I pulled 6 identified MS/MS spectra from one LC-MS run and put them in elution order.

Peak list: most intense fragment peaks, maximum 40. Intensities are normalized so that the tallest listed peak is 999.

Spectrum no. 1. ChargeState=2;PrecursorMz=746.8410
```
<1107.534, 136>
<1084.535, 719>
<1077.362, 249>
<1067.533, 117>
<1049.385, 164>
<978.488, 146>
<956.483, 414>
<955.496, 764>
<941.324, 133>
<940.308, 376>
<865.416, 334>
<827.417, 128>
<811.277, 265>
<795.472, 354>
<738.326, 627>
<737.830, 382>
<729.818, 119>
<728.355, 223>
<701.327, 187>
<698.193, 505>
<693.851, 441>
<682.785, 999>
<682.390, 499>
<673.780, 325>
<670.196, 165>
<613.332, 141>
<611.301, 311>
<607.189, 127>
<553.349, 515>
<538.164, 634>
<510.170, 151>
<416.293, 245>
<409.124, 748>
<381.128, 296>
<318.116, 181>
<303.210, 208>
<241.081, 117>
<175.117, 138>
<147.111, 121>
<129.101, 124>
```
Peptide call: [Gln->pyro-Glu]-QC[Carbamidomethyl]HEC[Carbamidomethyl]IEHIRK
Probability: 99%
Mods: cyclisation to pyroglutamate on the N-terminus, carbamidomethylation on C2 and carbamidomethylation on C5
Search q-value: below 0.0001
Taxon: Homo sapiens
Neutral mass: 1491.667 Da
Identified fragments:
m/z 129.101: y1-H2O
m/z 147.111: y1
m/z 303.210: y2
m/z 381.128: a3
m/z 409.124: b3
m/z 416.293: y3
m/z 510.170: a4
m/z 538.164: b4
m/z 553.349: y4
m/z 611.301: y9++
m/z 670.196: a5
m/z 673.780: b10++
m/z 682.390: y5
m/z 698.193: b5
m/z 737.830: precursor-H2O++
m/z 738.326: precursor-NH3++
m/z 795.472: y6
m/z 811.277: b6
m/z 940.308: b7
m/z 955.496: y7
m/z 1084.535: y8
Probable co-eluting peptide: EEQELHDIHSTR (2+, m/z 747.35): y1 175.117, y5 613.332, y6 728.355, y7 865.416, y9 1107.534

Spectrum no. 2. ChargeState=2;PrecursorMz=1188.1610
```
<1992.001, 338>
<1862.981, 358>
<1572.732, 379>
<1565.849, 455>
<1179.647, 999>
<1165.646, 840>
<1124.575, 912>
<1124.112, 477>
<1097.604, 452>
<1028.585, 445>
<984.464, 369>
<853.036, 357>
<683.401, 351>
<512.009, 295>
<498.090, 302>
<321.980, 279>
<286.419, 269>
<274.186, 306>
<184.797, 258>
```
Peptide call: KAAVEALQSQALHATSQQPLRK
Probability: 90%
Mods: none
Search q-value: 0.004
Taxon: Homo sapiens
Neutral mass: 2374.307 Da
Identified fragments:
m/z 683.401: b7
m/z 1028.585: y9
m/z 1097.604: b11
m/z 1124.112: y21++
m/z 1165.646: y10
m/z 1179.647: precursor-NH3++
m/z 1862.981: b18

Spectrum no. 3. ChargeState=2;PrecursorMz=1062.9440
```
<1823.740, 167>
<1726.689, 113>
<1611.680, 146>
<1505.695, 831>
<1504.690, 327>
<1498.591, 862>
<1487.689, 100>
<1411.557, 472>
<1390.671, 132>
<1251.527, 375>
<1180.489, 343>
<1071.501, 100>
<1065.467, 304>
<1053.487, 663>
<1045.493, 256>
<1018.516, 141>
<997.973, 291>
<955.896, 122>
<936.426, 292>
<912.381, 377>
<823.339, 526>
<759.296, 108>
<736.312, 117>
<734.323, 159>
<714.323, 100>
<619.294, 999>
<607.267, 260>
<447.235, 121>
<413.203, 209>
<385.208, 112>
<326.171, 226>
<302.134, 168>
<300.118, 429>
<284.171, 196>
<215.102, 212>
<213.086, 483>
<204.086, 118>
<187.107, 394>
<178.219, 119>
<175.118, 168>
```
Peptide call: DVSPDLSC[Carbamidomethyl]ADEISEC[Carbamidomethyl]YHK
Probability: 99%
Mods: carbamidomethylation on C8 and carbamidomethylation on C15
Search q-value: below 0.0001
Taxon: Homo sapiens
Neutral mass: 2123.873 Da
Identified fragments:
m/z 187.107: a2
m/z 213.086: int. PD
m/z 215.102: b2
m/z 284.171: y2
m/z 300.118: int. SPD
m/z 302.134: b3
m/z 326.171: int. PDL
m/z 413.203: int. SPDL
m/z 447.235: y3
m/z 607.267: y4
m/z 714.323: b7
m/z 736.312: y5
m/z 823.339: y6
m/z 912.381: y15++
m/z 936.426: y7
m/z 955.896: y16++
m/z 1065.467: y8
m/z 1180.489: y9
m/z 1251.527: y10
m/z 1411.557: y11
m/z 1498.591: y12
m/z 1611.680: y13
m/z 1726.689: y14
m/z 1823.740: y15

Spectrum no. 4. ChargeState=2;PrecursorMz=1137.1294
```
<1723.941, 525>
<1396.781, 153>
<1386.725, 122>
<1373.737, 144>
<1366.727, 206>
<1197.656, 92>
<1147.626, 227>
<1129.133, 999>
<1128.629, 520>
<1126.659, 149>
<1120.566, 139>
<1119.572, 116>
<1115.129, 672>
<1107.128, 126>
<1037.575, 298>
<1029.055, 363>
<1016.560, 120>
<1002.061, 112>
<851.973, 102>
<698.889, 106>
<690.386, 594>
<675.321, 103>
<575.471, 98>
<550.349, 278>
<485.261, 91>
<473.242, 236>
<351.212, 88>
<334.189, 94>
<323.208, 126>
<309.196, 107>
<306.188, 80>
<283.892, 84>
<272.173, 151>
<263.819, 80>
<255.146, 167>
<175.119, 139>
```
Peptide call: KAPPRPGPVPEAAQPFLFTPR
Probability: 90%
Mods: none
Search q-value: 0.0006
Taxon: Homo sapiens
Neutral mass: 2272.244 Da
Identified fragments:
m/z 175.119: y1
m/z 255.146: y2-NH3
m/z 272.173: y2
m/z 550.349: b5
m/z 690.386: b14-NH3++
m/z 698.889: b14++
m/z 1029.055: y19-NH3++
m/z 1037.575: y19++
m/z 1126.659: b11
m/z 1128.629: precursor-NH3++
m/z 1129.133: precursor-NH3++ isotope
m/z 1147.626: y10
m/z 1197.656: b12
m/z 1373.737: y12
m/z 1396.781: b14
m/z 1723.941: y16

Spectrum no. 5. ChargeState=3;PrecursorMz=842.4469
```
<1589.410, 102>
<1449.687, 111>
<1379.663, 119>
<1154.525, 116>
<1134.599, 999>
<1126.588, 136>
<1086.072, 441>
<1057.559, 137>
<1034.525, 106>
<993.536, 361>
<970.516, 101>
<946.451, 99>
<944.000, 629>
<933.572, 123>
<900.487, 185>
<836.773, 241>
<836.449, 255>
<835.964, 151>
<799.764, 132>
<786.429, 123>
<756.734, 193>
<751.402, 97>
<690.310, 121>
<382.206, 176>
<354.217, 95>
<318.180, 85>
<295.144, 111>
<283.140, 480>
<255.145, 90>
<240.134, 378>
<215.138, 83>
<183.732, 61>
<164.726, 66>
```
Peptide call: EKPGQVSEVAQLISQTLEQERR
Probability: 90%
Mods: none
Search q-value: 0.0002
Taxon: Homo sapiens
Neutral mass: 2524.319 Da
Identified fragments:
m/z 215.138: int. TL
m/z 240.134: b2-H2O
m/z 283.140: int. PGQ
m/z 382.206: int. PGQV
m/z 756.734: y20+++
m/z 786.429: y13++
m/z 835.964: y14++
m/z 836.449: precursor-H2O+++
m/z 836.773: precursor-NH3+++
m/z 900.487: y15++
m/z 944.000: y16++
m/z 993.536: y17++
m/z 1057.559: y18++
m/z 1086.072: y19++
m/z 1134.599: y20++

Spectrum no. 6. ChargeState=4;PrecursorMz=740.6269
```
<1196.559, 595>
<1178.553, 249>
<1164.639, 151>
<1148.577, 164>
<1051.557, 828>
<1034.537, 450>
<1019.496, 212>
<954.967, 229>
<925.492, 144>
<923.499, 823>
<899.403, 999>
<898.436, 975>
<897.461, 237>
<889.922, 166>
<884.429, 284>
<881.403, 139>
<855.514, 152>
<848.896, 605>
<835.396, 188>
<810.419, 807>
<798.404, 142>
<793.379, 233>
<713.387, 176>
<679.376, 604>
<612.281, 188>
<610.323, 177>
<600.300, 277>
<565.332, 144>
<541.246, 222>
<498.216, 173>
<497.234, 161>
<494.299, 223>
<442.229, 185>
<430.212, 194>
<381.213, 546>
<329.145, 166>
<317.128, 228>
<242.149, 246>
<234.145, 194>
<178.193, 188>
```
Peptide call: LM[Oxidation]DHVGTEPSIKEDQVIQLMNAIFSK
Probability: 99%
Mods: oxidation on M2
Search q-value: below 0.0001
Taxon: Homo sapiens
Neutral mass: 2958.478 Da
Identified fragments:
m/z 234.145: y2
m/z 242.149: int. IQ
m/z 317.128: int. MNA
m/z 381.213: y3
m/z 430.212: int. LMNA
m/z 442.229: b12+++
m/z 494.299: y4
m/z 565.332: y5
m/z 612.281: b5
m/z 679.376: y6
m/z 793.379: y7-NH3
m/z 810.419: y7
m/z 835.396: b8-CH4SO
m/z 848.896: b15++
m/z 889.922: b16-NH3++
m/z 898.436: b16++
m/z 899.403: b8
m/z 923.499: y8
m/z 954.967: b17++
m/z 1034.537: y9-NH3
m/z 1051.557: y9
m/z 1164.639: y10
m/z 1178.553: b11-H2O
m/z 1196.559: b11

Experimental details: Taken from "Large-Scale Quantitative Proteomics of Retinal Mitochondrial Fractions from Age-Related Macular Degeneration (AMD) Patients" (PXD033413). Species: Homo sapiens. Sample details: material: retinal pigment epithelium, organelle-enriched fraction; clinical group: no AMD (Minnesota Grading System stage 1). Peptides were generated by digestion with trypsin. The instrument used was Orbitrap Fusion Lumos.